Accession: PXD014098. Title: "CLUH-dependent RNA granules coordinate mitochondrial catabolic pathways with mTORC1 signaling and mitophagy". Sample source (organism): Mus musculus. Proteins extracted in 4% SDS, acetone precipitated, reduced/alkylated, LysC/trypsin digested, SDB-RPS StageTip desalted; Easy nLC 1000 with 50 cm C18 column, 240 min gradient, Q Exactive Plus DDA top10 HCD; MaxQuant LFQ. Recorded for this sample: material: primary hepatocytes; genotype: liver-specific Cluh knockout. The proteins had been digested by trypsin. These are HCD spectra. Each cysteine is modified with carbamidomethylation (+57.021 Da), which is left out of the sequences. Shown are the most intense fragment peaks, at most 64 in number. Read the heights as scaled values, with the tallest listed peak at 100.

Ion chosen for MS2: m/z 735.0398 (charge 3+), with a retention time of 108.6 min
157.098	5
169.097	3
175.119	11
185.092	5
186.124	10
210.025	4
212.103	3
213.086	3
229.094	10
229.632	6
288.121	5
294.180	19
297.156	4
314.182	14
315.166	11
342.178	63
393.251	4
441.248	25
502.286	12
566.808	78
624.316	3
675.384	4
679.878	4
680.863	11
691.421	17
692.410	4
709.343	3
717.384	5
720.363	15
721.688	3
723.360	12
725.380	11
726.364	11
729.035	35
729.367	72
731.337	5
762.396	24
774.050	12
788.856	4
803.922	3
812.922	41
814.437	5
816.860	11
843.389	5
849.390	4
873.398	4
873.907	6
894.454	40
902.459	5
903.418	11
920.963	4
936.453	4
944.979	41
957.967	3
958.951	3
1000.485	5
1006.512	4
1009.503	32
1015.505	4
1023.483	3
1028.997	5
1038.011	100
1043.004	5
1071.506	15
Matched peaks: y1 +R (175.119); y6 (675.384); y9++ +ATR (502.286); y10++ +E (566.808); y11++ +D (624.316); y12++ +I (680.863); y13++ +Y (762.396); y14++ +T (812.922); y15++ +Y (894.454); y16++ +T (944.979); y17++ +E (1009.503); y18++ +G (1038.011); b2 +KG (186.124); b3 +E (315.166); b7 (843.389); b9 +ID (1071.506); b16++ (920.963); y14-H2O++ (803.922); y16-NH3++ (936.453); y17-H2O++ (1000.485); y18-H2O++ (1028.997); b2-NH3 (169.097); b3-H2O (297.156); p-H2O+++ (729.035); p-NH3+++ (729.367); internal GET (288.121)
Candidate: KGETYTYIDEATRQALTSR - 99%
Mods: none; Calculated monoisotopic mass: 2202.0917 Da; Share of listed intensity explained: 63%; Backbone bonds with an ion: 13 of 18; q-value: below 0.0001; Taxon: Mus musculus; Residues whose order the peaks leave open: A11-R13, Q14-L16, T17-S18